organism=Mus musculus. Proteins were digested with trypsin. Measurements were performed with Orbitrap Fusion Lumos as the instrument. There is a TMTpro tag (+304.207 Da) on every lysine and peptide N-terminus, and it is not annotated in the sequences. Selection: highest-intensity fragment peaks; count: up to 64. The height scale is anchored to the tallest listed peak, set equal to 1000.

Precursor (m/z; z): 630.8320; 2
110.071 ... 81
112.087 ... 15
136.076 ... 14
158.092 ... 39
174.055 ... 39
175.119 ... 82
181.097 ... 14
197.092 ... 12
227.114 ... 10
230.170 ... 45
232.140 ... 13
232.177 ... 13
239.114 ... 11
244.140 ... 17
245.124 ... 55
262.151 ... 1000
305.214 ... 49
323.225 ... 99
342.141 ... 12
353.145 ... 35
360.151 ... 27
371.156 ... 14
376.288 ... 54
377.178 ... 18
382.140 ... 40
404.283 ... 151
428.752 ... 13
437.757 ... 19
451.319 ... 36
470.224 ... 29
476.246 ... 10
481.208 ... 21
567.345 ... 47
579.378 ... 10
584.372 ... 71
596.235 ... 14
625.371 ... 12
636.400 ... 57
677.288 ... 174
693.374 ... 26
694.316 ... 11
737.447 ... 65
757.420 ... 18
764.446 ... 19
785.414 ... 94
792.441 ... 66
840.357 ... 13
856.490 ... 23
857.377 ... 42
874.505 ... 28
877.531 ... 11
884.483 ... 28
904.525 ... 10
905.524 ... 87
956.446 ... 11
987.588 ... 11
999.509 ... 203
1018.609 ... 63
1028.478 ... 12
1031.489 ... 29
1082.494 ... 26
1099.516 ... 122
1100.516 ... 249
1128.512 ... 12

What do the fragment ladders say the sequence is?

The neutral mass of the precursor (m/z 630.8320, 2+) is 1259.649 Da.

y series read C-terminus first; origin at water plus a proton (19.018):
y1 175.119: +156.101 = R
y2 262.151: +87.032 = S
y3 377.178: +115.027 = D
y4 476.246: +99.068 = V
y? 694.316: +218.070 = a gap consistent with A + M(+15.99), or M + S
y? 857.377: +163.061 = Y
Subtract the last y ion from the whole peptide (MH+): 403.28 = V with the terminal +304.21

Take a proton (1.007) as the start and read the b series from the N-terminus:
b1 404.283: +403.276 = V with the terminal +304.21
b2 567.345: +163.062 = Y
b? 785.414: +218.069 = a gap consistent with A + M(+15.99), or M + S
b? 884.483: +99.069 = V
b? 999.509: +115.026 = D
Gap between the last b ion and the whole peptide (MH+, less water): 243.14 = a gap consistent with R + S

From these steps alone: VY<gap 218.069>VDSR.

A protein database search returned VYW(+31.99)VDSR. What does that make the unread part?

218.069 = W(+31.99) (calculated 218.069)
Peptide mass: 1259.647 Da (calculated).

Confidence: 90%
Annotation: Imm-R-NH3 (112.087), Imm-Y (136.076), y1-NH3 (158.092), y1 (175.119), y2-H2O (244.140), y2-NH3 (245.124), y2 (262.151), intact tag (305.214), y3-NH3 (360.151), a1 (376.288), y3 (377.178), internal-YW(+31.99) (382.140), b1 (404.283), y4 (476.246), internal-YW(+31.99)V (481.208), b2 (567.345), internal-YW(+31.99)VD (596.235), y5-NH3 (677.288), y5 (694.316), a3 (757.420), b3 (785.414), y6-NH3 (840.357), a4 (856.490), y6 (857.377), b4 (884.483), b5 (999.509)